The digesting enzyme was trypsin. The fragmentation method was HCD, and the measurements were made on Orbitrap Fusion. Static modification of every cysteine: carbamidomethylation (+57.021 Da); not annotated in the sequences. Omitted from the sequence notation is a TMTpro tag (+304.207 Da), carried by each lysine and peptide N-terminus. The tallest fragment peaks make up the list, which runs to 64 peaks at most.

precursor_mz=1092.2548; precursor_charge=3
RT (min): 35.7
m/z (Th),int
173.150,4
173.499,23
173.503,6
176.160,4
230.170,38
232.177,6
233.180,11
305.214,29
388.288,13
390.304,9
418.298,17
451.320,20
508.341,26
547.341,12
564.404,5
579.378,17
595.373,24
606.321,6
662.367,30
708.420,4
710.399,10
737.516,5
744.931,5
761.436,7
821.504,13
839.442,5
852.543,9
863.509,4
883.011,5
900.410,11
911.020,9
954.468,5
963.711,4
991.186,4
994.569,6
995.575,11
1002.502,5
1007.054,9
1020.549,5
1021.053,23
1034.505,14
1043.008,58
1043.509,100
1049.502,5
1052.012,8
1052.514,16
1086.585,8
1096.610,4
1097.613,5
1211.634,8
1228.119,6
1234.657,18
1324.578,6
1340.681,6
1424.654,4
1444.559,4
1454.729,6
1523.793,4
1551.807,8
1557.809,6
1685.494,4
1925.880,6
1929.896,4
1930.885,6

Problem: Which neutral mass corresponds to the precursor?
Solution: 3273.743 Da, i.e. (m/z − 1.00728) × 3.

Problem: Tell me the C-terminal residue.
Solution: K = lysine.

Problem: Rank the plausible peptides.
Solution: KDEDDENGPKPNSDLEAGK
Conf.: confident, 99%
Lower-ranked matches: none

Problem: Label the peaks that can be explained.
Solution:
m/z 305.21: intact tag
m/z 451.32: y1
m/z 508.34: y2
m/z 579.38: y3
m/z 606.32: b5++
m/z 708.42: y4
m/z 737.52: b1
m/z 821.50: y5
m/z 852.54: b2
m/z 911.02: y12++
m/z 1021.05: b10++
m/z 1086.59: parent-NH3+++
m/z 1096.61: b4
m/z 1097.61: b4 isotope
m/z 1211.63: b5
m/z 1234.66: y9
m/z 1340.68: b6
m/z 1454.73: b7

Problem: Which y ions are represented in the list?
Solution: y1, y2, y3, y4, y5, y9 and y12.